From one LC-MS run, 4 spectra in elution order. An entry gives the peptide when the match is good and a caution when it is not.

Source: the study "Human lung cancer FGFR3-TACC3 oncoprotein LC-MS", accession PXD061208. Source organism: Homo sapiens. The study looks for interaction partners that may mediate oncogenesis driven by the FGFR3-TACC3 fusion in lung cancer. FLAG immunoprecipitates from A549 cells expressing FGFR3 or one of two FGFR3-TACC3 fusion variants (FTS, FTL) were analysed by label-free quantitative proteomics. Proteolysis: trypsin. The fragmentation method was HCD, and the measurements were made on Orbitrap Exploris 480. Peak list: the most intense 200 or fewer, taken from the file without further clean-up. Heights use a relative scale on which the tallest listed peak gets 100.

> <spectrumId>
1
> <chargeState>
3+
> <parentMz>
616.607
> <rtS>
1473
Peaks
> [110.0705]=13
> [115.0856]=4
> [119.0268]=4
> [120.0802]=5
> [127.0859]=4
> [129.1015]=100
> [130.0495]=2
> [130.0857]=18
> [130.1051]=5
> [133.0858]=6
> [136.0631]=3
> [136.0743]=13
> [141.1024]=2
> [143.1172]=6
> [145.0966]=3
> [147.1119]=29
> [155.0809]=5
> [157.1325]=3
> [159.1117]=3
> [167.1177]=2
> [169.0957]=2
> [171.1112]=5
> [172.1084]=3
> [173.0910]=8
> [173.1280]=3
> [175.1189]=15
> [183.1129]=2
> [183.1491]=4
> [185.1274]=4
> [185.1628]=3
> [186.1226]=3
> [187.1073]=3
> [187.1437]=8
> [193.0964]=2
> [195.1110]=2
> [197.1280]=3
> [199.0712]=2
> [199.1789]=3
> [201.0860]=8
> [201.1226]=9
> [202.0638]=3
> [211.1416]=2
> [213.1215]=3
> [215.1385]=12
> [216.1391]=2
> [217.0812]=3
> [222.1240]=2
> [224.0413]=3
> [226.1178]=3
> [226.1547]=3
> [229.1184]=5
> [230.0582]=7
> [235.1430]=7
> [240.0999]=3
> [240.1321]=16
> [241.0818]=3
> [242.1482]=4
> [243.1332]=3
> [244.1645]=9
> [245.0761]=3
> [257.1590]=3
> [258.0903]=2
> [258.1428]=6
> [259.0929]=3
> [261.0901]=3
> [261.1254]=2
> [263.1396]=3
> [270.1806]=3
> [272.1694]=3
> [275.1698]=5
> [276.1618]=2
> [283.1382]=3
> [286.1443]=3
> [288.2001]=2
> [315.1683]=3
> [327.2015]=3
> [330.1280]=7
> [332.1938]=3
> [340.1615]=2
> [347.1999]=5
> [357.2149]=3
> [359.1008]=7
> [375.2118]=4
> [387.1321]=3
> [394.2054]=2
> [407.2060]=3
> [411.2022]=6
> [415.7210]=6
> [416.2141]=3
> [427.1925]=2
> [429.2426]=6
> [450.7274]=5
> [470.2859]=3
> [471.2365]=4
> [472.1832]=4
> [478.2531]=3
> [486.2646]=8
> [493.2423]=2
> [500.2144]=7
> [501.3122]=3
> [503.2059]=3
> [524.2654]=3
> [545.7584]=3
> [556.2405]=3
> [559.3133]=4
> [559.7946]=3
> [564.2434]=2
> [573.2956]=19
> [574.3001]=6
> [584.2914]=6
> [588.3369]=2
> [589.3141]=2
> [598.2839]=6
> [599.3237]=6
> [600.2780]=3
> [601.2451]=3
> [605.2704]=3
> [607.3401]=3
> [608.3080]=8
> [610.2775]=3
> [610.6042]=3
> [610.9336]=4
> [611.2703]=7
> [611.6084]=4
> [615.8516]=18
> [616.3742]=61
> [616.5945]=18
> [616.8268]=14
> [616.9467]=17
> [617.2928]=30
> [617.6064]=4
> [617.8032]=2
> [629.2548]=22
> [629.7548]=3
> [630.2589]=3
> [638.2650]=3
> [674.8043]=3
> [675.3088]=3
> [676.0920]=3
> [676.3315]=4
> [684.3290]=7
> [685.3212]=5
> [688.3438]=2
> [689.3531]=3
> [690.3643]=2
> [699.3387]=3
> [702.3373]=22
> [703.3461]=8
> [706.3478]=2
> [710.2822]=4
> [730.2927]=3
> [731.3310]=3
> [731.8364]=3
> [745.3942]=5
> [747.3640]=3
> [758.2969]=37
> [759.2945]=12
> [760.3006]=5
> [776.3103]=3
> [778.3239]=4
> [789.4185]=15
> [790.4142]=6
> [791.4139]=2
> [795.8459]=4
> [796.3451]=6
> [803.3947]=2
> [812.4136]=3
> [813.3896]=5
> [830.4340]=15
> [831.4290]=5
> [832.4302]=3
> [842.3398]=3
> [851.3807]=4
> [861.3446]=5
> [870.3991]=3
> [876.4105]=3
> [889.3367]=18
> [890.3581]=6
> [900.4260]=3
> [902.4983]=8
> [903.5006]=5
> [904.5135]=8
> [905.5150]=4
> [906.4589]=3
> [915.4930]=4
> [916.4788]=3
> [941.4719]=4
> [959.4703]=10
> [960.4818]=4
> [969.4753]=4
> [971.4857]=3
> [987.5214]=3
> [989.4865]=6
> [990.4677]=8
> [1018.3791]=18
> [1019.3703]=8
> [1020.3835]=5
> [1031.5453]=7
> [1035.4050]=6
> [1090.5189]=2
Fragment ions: 129.1015 (y1-H2O), 130.0857 (y1-NH3), 130.1051 (y1-H2O 13C), 147.1119 (y1), 257.1590 (y2-H2O), 258.0903 (b2-H2O), 258.1428 (y2-NH3), 275.1698 (y2), 283.1382 (PGQ internal), 315.1683 (y3-NH3), 332.1938 (y3), 340.1615 (GPGQ internal), 387.1321 (b3), 407.2060 (y8-NH3++), 415.7210 (y8++), 429.2426 (y4), 471.2365 (y9-H2O++), 486.2646 (y5), 500.2144 (b4), 545.7584 (y10++), 573.2956 (y6), 574.3001 (y6 13C), 610.2775 (y11++), 610.6042 (parent-H2O+++), 610.9336 (parent-NH3+++), 611.2703 (parent-NH3+++ 13C), 611.6084 (parent-NH3+++ 13C2), 629.2548 (b5), 630.2589 (b5 13C), 638.2650 (b10++), 674.8043 (y12++), 675.3088 (y12++ 13C), 684.3290 (y7-H2O), 702.3373 (y7), 703.3461 (y7 13C), 710.2822 (b12++), 758.2969 (b6), 759.2945 (b6 13C), 760.3006 (b6 13C2), 778.3239 (b14-H2O++), 812.4136 (y8-H2O), 830.4340 (y8), 842.3398 (b15-H2O++), 861.3446 (a7), 889.3367 (b7), 941.4719 (y9-H2O), 959.4703 (y9), 960.4818 (y9 13C), 1018.3791 (b8), 1090.5189 (y10)
What it could be:
* M[Oxidation]QE[Dehydrated]IEEMEKESGPGQK - 60%
* M[Oxidation]QEIE[Dehydrated]EMEKESGPGQK - 15%
* M[Oxidation]QEIEE[Dehydrated]MEKESGPGQK - 5%
* something unlisted - 20%
Protein's organism: Homo sapiens
Precursor neutral mass: 1846.799 Da

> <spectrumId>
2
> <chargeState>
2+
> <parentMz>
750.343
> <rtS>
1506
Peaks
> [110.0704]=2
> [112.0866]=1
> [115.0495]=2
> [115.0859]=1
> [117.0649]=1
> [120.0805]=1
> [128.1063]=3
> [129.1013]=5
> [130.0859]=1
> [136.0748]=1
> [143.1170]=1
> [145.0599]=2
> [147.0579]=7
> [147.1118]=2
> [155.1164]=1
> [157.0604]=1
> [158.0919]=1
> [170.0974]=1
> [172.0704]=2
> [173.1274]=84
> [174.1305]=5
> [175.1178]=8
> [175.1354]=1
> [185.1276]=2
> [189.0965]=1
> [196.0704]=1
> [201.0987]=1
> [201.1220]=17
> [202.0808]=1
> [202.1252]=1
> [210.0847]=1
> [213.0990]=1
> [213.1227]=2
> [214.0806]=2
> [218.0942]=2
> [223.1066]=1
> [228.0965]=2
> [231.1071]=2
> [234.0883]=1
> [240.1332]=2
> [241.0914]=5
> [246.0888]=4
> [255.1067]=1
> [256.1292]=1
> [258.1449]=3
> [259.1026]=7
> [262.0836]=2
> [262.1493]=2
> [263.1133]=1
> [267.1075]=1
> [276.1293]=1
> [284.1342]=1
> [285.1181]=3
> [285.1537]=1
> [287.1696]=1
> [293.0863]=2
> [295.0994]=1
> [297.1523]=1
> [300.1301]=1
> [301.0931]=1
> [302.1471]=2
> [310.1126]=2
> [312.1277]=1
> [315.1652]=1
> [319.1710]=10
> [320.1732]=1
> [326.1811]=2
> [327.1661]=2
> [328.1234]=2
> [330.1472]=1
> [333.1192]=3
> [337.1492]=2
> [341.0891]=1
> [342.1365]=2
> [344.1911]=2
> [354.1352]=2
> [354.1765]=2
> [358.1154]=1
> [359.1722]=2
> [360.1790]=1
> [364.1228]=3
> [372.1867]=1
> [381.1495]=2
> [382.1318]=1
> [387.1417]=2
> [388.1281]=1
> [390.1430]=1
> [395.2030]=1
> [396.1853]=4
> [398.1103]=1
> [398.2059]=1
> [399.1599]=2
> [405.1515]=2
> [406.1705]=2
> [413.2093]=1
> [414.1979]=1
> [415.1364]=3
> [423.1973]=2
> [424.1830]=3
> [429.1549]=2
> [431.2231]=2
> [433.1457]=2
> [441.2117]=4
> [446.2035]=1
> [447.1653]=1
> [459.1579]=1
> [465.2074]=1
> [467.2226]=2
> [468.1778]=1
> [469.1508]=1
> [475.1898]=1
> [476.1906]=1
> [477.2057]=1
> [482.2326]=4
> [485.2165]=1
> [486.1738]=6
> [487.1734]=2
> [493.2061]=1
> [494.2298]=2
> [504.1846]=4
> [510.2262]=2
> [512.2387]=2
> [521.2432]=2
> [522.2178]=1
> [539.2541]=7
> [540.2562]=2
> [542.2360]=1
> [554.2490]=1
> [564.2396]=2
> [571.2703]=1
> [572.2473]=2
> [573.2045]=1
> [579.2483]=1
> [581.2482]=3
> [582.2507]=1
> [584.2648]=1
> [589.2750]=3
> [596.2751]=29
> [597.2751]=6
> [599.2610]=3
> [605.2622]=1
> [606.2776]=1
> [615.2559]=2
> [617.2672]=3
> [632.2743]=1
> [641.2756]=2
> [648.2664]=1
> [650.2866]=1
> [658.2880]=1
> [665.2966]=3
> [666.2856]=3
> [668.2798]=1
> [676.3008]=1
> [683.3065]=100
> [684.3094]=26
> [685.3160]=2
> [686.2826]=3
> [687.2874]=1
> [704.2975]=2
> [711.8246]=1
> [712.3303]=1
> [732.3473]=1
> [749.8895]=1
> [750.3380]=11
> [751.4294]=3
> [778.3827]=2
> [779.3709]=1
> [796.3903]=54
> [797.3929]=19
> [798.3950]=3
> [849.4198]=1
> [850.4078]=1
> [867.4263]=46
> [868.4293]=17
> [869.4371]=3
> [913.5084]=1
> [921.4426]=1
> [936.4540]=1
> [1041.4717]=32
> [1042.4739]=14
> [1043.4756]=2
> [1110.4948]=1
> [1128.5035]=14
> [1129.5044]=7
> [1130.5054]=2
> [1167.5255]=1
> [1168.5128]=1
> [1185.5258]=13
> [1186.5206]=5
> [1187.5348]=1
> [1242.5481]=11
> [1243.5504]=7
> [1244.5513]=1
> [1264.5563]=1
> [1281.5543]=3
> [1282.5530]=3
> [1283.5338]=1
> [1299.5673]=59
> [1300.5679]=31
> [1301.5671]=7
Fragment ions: 112.0866 (imm R-NH3), 115.0495 (GG internal), 117.0649 (GS-CO internal), 136.0748 (imm Y), 145.0599 (GS internal), 158.0919 (y1-NH3), 172.0704 (GGG internal), 173.1274 (a2), 174.1305 (a2 13C), 175.1178 (y1), 175.1354 (a2 13C2), 185.1276 (AI internal), 201.1220 (b2), 202.0808 (GGS internal), 202.1252 (b2 13C), 218.0942 (C[+71.0371]A-CO internal), 234.0883 (SC[+71.0371]-CO internal), 240.1332 (b3-H2O), 246.0888 (C[+71.0371]A internal), 258.1449 (b3), 259.1026 (GGGS internal), 262.0836 (SC[+71.0371] internal), 262.1493 (y2), 285.1537 (IGGG internal), 287.1696 (a4), 297.1523 (b4-H2O), 302.1471 (y3-NH3), 315.1652 (b4), 319.1710 (y3), 320.1732 (y3 13C), 333.1192 (SC[+71.0371]A internal), 344.1911 (a5), 354.1765 (b5-H2O), 359.1722 (C[+71.0371]AI internal), 360.1790 (C[+71.0371]AI internal 13C), 372.1867 (b5), 390.1430 (GSC[+71.0371]A internal), 446.2035 (SC[+71.0371]AI internal), 465.2074 (y4-NH3), 482.2326 (y4), 512.2387 (y10-H2O++), 521.2432 (y10++), 539.2541 (y5), 540.2562 (y5 13C), 579.2483 (y6-NH3), 584.2648 (y12-H2O++), 596.2751 (y6), 597.2751 (y6 13C), 615.2559 (b7-H2O), 641.2756 (y14-H2O++), 650.2866 (y14++), 665.2966 (y7-H2O), 666.2856 (y7-NH3), 676.3008 (a8), 683.3065 (y7), 684.3094 (y7 13C), 685.3160 (y7 13C2), 686.2826 (b8-H2O), 687.2874 (b8-H2O 13C), 704.2975 (b8), 778.3827 (y8-H2O), 779.3709 (y8-NH3), 796.3903 (y8), 797.3929 (y8 13C), 798.3950 (y8 13C2), 849.4198 (y9-H2O), 850.4078 (y9-NH3), 867.4263 (y9), 868.4293 (y9 13C), 869.4371 (y9 13C2), 1041.4717 (y10), 1042.4739 (y10 13C), 1043.4756 (y10 13C2), 1110.4948 (y11-H2O), 1128.5035 (y11), 1129.5044 (y11 13C), 1130.5054 (y11 13C2), 1185.5258 (y12), 1186.5206 (y12 13C), 1242.5481 (y13), 1243.5504 (y13 13C), 1244.5513 (y13 13C2), 1281.5543 (y14-H2O), 1282.5530 (y14-H2O 13C), 1299.5673 (y14), 1300.5679 (y14 13C), 1301.5671 (y14 13C2)
What it could be:
* SIGGGSC[+71.0371]AISGGYGSR - 90%
Precursor neutral mass: 1498.671 Da

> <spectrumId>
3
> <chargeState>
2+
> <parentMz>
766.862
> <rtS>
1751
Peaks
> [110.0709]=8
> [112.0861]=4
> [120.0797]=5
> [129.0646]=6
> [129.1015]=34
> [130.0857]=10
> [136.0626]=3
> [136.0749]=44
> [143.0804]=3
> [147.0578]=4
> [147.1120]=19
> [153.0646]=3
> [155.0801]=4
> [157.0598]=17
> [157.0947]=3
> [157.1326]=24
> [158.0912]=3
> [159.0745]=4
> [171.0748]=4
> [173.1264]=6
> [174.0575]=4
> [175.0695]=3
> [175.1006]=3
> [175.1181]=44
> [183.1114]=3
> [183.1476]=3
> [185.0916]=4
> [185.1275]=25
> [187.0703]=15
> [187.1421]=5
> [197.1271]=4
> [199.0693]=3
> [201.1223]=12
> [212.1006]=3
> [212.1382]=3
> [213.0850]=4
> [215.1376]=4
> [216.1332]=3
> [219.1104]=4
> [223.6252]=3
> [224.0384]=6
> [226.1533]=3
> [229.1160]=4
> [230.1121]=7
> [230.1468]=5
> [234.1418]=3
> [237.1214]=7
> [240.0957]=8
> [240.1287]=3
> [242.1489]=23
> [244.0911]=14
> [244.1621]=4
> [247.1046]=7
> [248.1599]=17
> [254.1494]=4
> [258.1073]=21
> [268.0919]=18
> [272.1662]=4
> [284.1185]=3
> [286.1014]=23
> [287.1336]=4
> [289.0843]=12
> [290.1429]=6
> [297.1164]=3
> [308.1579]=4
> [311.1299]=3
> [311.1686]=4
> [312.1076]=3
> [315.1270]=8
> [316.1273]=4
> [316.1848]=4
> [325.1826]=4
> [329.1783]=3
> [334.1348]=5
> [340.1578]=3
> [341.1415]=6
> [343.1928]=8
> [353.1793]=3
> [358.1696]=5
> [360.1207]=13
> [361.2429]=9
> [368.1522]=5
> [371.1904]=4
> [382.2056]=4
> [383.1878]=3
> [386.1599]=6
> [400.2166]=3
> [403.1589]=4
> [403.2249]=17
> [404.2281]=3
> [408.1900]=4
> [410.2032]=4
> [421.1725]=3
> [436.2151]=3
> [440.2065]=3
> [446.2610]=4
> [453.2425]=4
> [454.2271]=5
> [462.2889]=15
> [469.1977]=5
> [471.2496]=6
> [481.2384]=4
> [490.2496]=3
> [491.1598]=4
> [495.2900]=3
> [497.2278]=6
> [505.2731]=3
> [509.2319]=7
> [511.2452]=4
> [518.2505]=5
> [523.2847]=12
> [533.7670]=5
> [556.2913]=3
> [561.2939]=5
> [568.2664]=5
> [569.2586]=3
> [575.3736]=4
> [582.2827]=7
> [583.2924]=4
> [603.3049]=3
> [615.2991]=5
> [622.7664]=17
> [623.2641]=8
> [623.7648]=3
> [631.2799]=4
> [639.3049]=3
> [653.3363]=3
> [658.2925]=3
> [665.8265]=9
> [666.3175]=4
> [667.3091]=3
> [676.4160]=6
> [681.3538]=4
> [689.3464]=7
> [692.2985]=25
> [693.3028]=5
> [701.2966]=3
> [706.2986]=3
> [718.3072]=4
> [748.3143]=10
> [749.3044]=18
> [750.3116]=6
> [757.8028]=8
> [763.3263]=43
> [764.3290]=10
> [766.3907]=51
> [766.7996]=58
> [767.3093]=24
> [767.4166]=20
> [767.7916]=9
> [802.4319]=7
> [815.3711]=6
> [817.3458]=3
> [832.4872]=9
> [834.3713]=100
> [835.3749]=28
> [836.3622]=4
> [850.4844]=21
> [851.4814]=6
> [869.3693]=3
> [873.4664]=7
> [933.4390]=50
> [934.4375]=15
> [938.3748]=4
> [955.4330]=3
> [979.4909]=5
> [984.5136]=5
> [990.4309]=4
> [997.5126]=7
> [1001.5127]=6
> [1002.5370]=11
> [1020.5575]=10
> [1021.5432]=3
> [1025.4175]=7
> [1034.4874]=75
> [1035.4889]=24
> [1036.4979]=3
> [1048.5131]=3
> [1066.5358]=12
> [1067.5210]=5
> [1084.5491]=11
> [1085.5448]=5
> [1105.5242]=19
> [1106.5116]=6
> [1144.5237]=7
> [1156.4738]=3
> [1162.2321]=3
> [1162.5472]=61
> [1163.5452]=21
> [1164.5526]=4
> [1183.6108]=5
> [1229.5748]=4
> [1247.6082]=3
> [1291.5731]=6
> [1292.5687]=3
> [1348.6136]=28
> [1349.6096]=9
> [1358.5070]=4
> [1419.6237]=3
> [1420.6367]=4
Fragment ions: 112.0861 (imm R-NH3), 129.0646 (AG internal), 143.0804 (AA internal), 157.1326 (a2), 158.0912 (y1-NH3), 159.0745 (GE-CO internal), 173.1264 (TV-CO internal), 175.1181 (y1), 183.1114 (TV-H2O internal), 185.1275 (b2), 187.0703 (GE internal), 201.1223 (TV internal), 212.1006 (GAT-H2O internal), 229.1160 (DL internal), 230.1121 (GAT internal), 240.0957 (AGE-H2O internal), 242.1489 (b3), 244.0911 (GEG internal), 258.1073 (AGE internal), 290.1429 (y2), 315.1270 (AGEG internal), 329.1783 (GATV internal), 343.1928 (a4), 353.1793 (b4-H2O), 371.1904 (b4), 403.1589 (C[+71.0371]DL internal), 403.2249 (y3), 404.2281 (y3 13C), 410.2032 (b5-H2O), 481.2384 (b6-H2O), 509.2319 (y9-NH3++), 518.2505 (y4), 582.2827 (b7-H2O), 681.3538 (b8-H2O), 692.2985 (y5), 693.3028 (y5 13C), 763.3263 (y6), 764.3290 (y6 13C), 817.3458 (y7-NH3), 834.3713 (y7), 835.3749 (y7 13C), 933.4390 (y8), 934.4375 (y8 13C), 1034.4874 (y9), 1035.4889 (y9 13C), 1036.4979 (y9 13C2), 1105.5242 (y10), 1144.5237 (y11-H2O), 1162.5472 (y11), 1163.5452 (y11 13C), 1164.5526 (y11 13C2), 1291.5731 (y12), 1292.5687 (y12 13C), 1348.6136 (y13), 1349.6096 (y13 13C), 1419.6237 (y14), 1420.6367 (y14 13C)
What it could be:
* LAGEGATVAAC[+71.0371]DLDR - 90%
Protein's organism: Homo sapiens
Precursor neutral mass: 1531.709 Da

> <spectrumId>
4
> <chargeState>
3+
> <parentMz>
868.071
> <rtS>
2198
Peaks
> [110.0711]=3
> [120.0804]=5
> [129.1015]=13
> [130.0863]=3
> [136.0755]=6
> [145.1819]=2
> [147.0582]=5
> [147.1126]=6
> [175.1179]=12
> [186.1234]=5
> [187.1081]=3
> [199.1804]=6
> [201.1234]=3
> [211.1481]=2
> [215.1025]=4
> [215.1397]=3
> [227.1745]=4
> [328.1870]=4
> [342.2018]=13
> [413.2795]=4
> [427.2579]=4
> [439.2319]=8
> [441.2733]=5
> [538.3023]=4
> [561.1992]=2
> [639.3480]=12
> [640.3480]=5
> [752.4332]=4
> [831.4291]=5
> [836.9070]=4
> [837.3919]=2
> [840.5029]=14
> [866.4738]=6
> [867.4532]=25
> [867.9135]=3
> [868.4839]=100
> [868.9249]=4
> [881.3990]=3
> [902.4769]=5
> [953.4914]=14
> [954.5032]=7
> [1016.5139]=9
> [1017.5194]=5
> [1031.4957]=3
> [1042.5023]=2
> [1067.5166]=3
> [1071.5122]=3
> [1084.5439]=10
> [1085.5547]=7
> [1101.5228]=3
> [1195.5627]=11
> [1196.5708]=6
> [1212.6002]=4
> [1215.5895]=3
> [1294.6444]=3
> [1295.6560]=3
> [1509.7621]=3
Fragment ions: 136.0755 (imm Y), 175.1179 (y1), 186.1234 (b2), 427.2579 (LIEA internal), 439.2319 (y3), 538.3023 (y4), 639.3480 (y5), 640.3480 (y5 13C), 752.4332 (y6), 953.4914 (y8), 954.5032 (y8 13C), 1067.5166 (y9-NH3), 1084.5439 (y9), 1085.5547 (y9 13C), 1101.5228 (b10), 1195.5627 (y10-NH3), 1196.5708 (y10-NH3 13C), 1212.6002 (y10), 1215.5895 (b11)
What it could be:
* GKLIEAEDNMNC[+71.0371]QMSNITVTYR at M+1 - 90%
Protein's organism: Homo sapiens
Precursor neutral mass: 2601.191 Da (M+1 peak)